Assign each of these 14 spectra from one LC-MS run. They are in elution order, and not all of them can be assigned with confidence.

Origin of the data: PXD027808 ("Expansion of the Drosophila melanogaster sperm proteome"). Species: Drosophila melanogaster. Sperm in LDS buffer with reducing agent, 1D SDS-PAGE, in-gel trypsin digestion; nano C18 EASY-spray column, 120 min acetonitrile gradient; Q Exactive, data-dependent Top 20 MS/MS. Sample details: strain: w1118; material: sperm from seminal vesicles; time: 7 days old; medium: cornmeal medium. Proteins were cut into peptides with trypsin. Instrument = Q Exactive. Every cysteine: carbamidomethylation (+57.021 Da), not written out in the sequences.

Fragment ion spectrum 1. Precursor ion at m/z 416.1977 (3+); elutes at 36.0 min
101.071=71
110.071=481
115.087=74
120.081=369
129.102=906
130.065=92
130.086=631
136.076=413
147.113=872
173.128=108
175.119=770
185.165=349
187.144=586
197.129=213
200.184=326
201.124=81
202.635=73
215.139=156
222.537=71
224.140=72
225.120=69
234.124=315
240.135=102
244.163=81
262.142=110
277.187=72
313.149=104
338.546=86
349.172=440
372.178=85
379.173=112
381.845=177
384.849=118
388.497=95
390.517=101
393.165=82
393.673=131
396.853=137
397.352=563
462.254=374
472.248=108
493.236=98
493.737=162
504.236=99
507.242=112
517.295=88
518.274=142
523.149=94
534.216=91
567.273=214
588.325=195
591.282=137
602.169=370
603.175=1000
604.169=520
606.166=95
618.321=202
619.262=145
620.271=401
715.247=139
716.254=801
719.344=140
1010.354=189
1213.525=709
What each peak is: imm. H (110.071); imm. F (120.081); y1-H2O (129.102); y1-NH3 (130.086); y1 (147.113); a2 (234.124); y2 (262.142); y3 (349.172); b6(2+) (393.165); y4 (462.254); b8(2+) (493.236)
Assignment: NFDRDHISDK - 90%

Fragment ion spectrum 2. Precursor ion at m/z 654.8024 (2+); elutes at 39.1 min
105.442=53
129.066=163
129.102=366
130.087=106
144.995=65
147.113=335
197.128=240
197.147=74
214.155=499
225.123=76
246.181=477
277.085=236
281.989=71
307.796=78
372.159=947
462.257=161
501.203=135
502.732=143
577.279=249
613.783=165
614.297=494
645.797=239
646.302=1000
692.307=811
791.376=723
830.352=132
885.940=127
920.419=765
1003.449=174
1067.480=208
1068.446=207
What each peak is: y1-H2O (129.102); y1-NH3 (130.087); y1 (147.113); a2 (214.155); b2-NH3 (225.123); y2 (246.181); int(M(ox)E) (277.085); b3-NH3 (372.159); y4 (462.257); b4-NH3 (501.203); y5 (577.279); p-H2O(2+) (645.797); y6 (692.307); y7 (791.376); y8 (920.419); y9-CH4SO (1003.449)
Assignment: QIM(ox)EVDDSEVK - 99%

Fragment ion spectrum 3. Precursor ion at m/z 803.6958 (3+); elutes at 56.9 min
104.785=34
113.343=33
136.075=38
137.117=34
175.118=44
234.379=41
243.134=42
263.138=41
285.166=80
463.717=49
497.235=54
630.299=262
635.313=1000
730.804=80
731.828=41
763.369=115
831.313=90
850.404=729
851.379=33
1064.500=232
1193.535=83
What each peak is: y1 (175.118); int(LE) (243.134); b2 (285.166); b5 (630.299); y5 (635.313); b12(2+) (730.804); y6 (763.369); y7 (850.404); y9 (1064.500); y10 (1193.535)
Assignment: RQPTM(ox)PSECLEDVSQPSFER - 90%

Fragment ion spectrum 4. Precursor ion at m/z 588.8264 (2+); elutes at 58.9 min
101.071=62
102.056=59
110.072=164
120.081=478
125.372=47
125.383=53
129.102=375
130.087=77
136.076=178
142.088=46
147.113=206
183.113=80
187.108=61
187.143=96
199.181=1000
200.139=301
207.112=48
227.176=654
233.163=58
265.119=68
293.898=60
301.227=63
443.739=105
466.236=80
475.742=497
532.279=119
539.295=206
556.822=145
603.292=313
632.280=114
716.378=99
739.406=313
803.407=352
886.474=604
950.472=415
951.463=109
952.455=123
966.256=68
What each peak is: imm. H (110.072); imm. F (120.081); y1-H2O (129.102); y1-NH3 (130.087); y1 (147.113); a2 (199.181); y2-H2O (200.139); b2 (227.176); y8-CH4SO(2+) (443.739); y4 (466.236); y8(2+) (475.742); y9(2+) (532.279); y5-CH4SO (539.295); y5 (603.292); y6 (716.378); y7-CH4SO (739.406); y7 (803.407); y8-CH4SO (886.474); y8 (950.472)
Assignment: LLFSIHM(ox)TAK - 99%

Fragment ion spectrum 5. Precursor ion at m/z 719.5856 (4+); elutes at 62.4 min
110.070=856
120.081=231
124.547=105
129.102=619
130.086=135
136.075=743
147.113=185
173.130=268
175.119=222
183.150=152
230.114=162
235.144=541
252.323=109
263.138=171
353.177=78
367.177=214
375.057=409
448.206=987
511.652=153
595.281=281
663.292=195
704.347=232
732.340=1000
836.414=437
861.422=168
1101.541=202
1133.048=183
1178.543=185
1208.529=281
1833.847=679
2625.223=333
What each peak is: imm. H (110.070); imm. F (120.081); y1-H2O (129.102); y1-NH3 (130.086); imm. Y (136.075); y1 (147.113); int(VY-CO) (235.144); int(VY) (263.138); b8(2+) (448.206); b6 (595.281); a7 (704.347); b7 (732.340); y10 (1208.529); y16 (1833.847)
Assignment: HDALTGHYFPVADKDPDDVYQQESK - 90%

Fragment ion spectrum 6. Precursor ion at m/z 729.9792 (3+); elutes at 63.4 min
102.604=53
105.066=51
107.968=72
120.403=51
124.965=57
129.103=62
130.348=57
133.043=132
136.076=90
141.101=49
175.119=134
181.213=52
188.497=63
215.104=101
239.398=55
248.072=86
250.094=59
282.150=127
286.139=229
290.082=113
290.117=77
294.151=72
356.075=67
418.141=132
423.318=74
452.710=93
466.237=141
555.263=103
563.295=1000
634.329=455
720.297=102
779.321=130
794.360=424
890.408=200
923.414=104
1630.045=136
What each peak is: a1 (133.043); imm. Y (136.076); y1 (175.119); int(SC) (248.072); y5(2+) (282.150); int(CE) (290.082); int(CEQ) (418.141); y4 (466.237); y5 (563.295); y6 (634.329); b6 (720.297); y7 (794.360); b8 (890.408)
Assignment: CPEGYLGLSCEQCAPGYAR - 90%

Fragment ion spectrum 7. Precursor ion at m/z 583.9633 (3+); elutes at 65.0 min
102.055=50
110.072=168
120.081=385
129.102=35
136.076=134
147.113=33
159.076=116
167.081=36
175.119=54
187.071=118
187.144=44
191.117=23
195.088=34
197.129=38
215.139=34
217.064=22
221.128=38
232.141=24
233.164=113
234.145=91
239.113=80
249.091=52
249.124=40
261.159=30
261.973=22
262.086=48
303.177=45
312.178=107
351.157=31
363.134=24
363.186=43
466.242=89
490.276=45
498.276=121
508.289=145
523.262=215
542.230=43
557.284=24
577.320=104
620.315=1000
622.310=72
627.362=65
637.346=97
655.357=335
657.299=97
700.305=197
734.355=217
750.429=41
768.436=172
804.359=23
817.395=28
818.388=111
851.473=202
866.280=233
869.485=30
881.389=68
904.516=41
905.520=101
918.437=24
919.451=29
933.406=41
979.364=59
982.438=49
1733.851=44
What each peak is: imm. H (110.072); imm. F (120.081); imm. Y (136.076); y1 (175.119); int(IT-CO) (187.144); int(IT-H2O) (197.129); int(IT) (215.139); y2 (232.141); int(LF-CO) (233.164); b2 (239.113); int(TM(ox)) (249.091); int(LF) (261.159); int(M(ox)N) (262.086); y3 (303.177); int(TM(ox)N) (363.134); y4 (466.242); b5-H2O (490.276); b5 (508.289); y5 (523.262); y6 (620.315); a6 (627.362); b6-H2O (637.346); b6 (655.357); y7 (734.355); b7-H2O (750.429); b7 (768.436); y8-CH4SO (817.395); b8-H2O (851.473); b8 (869.485); y8 (881.389); y9-CH4SO (918.437); y9 (982.438)
Assignment: HTVGLFITM(ox)NPGYAGR - 99%

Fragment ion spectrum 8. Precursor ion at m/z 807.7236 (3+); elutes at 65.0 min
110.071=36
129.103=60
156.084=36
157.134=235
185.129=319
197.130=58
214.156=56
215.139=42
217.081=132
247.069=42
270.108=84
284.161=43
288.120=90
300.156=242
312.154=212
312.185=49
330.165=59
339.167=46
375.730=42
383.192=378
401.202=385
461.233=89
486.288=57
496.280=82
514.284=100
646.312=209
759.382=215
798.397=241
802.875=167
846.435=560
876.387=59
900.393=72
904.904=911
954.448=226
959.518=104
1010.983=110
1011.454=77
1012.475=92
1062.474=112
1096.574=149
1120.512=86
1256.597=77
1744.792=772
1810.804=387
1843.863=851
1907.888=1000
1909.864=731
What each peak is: imm. H (110.071); y1-H2O (129.103); a2 (157.134); b2 (185.129); int(TI-H2O) (197.130); int(TI) (215.139); int(DT) (217.081); int(ADT-H2O) (270.108); int(ADT) (288.120); b3 (300.156); int(DTI-H2O) (312.154); int(DTI) (330.165); b4-H2O (383.192); b4 (401.202); y4 (461.233); a5 (486.288); b5-H2O (496.280); b5 (514.284); y6 (646.312); y14(2+) (802.875); y8 (846.435); y15(2+) (876.387); y16(2+) (904.904); y17(2+) (954.448); y9 (959.518); y18(2+) (1010.983); y10 (1096.574); y11 (1256.597); y17-CH4SO (1843.863); y17 (1907.888)
Assignment: LADTIVGM(ox)SNFCHISLGQGQEK - 99%

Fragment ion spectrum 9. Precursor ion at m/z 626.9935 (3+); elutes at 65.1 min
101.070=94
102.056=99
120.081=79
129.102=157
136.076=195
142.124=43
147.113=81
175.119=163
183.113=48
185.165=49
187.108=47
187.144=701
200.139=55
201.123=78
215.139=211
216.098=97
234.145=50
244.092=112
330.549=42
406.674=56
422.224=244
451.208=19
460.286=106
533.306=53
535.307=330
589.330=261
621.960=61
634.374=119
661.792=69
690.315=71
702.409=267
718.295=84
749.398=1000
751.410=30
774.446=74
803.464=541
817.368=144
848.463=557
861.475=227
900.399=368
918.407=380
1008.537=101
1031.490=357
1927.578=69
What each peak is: imm. E (102.056); y1-H2O (129.102); y1 (147.113); int(VT-H2O) (183.113); int(TL-CO) (187.144); int(VT) (201.123); int(TL) (215.139); y2 (234.145); y4 (422.224); y5 (535.307); y6 (634.374); b6 (718.295); y7 (749.398); b7 (817.368); y8 (848.463); b8-H2O (900.399); b8 (918.407); b9 (1031.490)
Assignment: SSEREEVTLVDVISTSK - 99%

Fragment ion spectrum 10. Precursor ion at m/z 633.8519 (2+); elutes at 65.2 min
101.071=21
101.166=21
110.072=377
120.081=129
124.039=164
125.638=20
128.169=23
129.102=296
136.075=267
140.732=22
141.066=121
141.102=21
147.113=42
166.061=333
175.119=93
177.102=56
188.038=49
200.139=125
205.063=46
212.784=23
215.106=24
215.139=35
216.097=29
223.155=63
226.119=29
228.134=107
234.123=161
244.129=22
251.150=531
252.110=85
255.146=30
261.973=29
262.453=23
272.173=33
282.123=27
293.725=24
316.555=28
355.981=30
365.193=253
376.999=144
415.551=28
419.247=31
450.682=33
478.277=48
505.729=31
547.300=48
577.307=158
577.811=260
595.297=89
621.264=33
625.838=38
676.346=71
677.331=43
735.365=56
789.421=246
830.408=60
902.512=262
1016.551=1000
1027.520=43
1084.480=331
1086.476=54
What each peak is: imm. Q (101.071); imm. H (110.072); imm. F (120.081); y1 (175.119); int(NI-CO) (200.139); a2 (223.155); int(NI) (228.134); b2 (251.150); int(HN) (252.110); y2-NH3 (255.146); y2 (272.173); b3 (365.193); y3 (419.247); b4 (478.277); y4 (547.300); y9(2+) (577.307); y5 (676.346); y6 (789.421); y7 (902.512); y8 (1016.551)
Assignment: IHNILEQFPR - 99%

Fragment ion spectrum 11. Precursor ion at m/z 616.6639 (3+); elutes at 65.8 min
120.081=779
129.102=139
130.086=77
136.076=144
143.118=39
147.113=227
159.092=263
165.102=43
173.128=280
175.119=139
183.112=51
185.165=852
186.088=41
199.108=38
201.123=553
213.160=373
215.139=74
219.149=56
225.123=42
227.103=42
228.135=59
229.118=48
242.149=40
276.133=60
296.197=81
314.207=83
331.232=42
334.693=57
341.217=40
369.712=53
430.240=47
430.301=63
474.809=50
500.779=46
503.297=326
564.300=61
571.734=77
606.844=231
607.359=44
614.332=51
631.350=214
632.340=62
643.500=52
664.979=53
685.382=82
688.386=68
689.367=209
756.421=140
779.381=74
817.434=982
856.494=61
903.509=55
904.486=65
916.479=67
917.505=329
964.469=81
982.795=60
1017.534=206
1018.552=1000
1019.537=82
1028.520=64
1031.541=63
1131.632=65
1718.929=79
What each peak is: imm. F (120.081); imm. W (159.092); y1 (175.119); b7-H2O(2+) (369.712); y4 (503.297); y5-NH3 (614.332); y5 (631.350); b6 (685.382); b7 (756.421); y6 (817.434); b8 (903.509); b9 (1031.541)
Assignment: KVEVQTAFQWQSQLR - 99%

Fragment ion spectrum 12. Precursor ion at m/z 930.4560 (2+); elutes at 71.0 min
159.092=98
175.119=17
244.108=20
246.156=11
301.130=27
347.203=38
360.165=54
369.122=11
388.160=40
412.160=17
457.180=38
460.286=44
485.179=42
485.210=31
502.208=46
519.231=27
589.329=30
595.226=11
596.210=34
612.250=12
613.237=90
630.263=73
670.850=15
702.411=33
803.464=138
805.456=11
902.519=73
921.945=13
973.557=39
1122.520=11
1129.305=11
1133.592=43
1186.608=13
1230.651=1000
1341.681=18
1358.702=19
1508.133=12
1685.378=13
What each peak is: imm. W (159.092); y1 (175.119); int(GW) (244.108); y2 (246.156); int(WN) (301.130); y3 (347.203); a4 (360.165); b4 (388.160); y4 (460.286); b5-NH3 (485.179); b5 (502.208); y5 (589.329); b6-H2O (612.250); b6-NH3 (613.237); b6 (630.263); y12-H2O(2+) (670.850); y6 (702.411); y7 (803.464); y8 (902.519); p-NH3(2+) (921.945); y9 (973.557); y10 (1133.592); y11 (1230.651); y12-NH3 (1341.681); y12 (1358.702)
Assignment: SGGWNQPCAVTLELTAR - 99%

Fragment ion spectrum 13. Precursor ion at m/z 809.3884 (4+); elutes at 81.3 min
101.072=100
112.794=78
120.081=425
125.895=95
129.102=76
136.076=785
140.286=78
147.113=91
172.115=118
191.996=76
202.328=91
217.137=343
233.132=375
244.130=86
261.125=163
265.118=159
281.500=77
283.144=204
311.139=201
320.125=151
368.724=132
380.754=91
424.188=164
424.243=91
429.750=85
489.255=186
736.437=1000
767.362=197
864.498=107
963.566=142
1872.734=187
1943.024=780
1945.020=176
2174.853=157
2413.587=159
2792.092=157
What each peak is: imm. Q (101.072); imm. F (120.081); imm. Y (136.076); a2 (233.132); b2 (261.125); int(YF-CO) (283.144); int(YF) (311.139); y6(2+) (368.724); b3 (424.188); y7-NH3(2+) (424.243); y6 (736.437); y7 (864.498); y8 (963.566); y16 (1943.024)
Assignment: M(ox)IYFVDDM(ox)NMPEVDKYFTVQPHTLIR - 35%; or M(ox)IYFVDDMNM(ox)PEVDKYFTVQPHTLIR - 25%; or none of these - 40%

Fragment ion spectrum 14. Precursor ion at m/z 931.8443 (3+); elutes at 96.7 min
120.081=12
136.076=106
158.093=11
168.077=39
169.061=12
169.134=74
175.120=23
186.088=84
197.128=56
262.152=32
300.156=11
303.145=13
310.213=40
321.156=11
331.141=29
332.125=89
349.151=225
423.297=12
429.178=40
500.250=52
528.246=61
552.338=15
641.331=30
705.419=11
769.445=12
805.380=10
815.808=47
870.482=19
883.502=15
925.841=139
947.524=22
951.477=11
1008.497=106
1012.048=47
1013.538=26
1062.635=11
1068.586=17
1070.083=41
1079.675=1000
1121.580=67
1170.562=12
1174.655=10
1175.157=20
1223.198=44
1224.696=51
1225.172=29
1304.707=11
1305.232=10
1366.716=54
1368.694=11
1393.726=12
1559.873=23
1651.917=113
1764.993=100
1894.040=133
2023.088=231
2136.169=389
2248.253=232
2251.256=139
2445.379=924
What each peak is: imm. Y (136.076); a2 (158.093); b2-H2O (168.077); b2-NH3 (169.061); int(PV-CO) (169.134); y1 (175.120); b2 (186.088); int(PV) (197.128); int(PVL) (310.213); a3 (321.156); b3-H2O (331.141); b3-NH3 (332.125); b3 (349.151); int(PVLL) (423.297); b4-NH3 (429.178); b5-NH3 (528.246); int(PVLLE) (552.338); b6-NH3 (641.331); y13(2+) (769.445); p-H2O(3+) (925.841); y16(2+) (947.524); y17(2+) (1012.048); y9-NH3 (1062.635); y18(2+) (1068.586); y9 (1079.675); y20(2+) (1174.655); y20(2+) iso1 (1175.157); y21(2+) (1223.198); y22(2+) (1304.707); y14 (1651.917); y15 (1764.993); y16 (1894.040); y17 (2023.088); y18 (2136.169); y21 (2445.379)
Assignment: QGYPVLLEEINETIDPSLRPILQR - 90%